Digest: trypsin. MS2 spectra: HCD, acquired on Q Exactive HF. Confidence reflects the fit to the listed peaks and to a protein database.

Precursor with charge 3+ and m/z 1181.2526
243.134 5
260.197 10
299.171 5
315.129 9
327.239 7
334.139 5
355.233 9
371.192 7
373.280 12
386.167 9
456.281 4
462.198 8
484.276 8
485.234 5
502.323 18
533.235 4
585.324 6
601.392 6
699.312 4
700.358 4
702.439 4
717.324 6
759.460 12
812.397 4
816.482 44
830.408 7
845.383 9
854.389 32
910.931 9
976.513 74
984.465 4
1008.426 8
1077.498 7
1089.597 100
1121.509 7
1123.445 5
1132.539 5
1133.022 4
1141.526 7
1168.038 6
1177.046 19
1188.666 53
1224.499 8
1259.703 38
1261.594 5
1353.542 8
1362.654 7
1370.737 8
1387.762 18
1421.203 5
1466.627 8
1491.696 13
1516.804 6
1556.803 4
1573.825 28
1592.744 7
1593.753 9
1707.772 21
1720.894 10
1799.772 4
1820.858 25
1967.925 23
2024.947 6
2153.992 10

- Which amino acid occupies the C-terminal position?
  The residue is lysine (K).

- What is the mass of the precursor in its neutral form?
  Result 3540.736 Da; calc: (m/z − 1.00728) × 3.

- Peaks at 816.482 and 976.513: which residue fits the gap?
  The match is cysteine (C) with carbamidomethylation: gap 160.031, residue mass 160.031.

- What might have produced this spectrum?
  #1 SGVIETNFREETETDLFGEQAVLC(+57.02)GGTVELIK | 0.99

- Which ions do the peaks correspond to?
  260.197 = y2+, 373.280 = y3+, 502.323 = y4+, 601.392 = y5+, 702.439 = y6+, 759.460 = y7+, 816.482 = y8+, 976.513 = y9+, 1089.597 = y10+, 1188.666 = y11+, 1259.703 = y12+, 1387.762 = y13+, 1516.804 = y14+, 1573.825 = y15+, 1720.894 = y16+, 1421.203 = y25++, 1593.753 = b14+, 1370.737 = y13-NH3+, 1556.803 = y15-NH3+, 830.408 = b8-H2O+, 1133.022 = b20-H2O++, 243.134 = int(IE), 299.171 = int(QAV), 315.129 = int(GEQ), 334.139 = int(FGE), 386.167 = int(GEQA), 462.198 = int(FGEQ)

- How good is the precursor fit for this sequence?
  Theoretical m/z 1181.2504; mass error +1.9 ppm.

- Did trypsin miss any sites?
  Missed cleavage count: 1; located after R9.

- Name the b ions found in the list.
  b14.

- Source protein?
  Ketol-acid reductoisomerase (NADP(+)) (ilvC, A0A1U9UVG9), residues 176 to 207.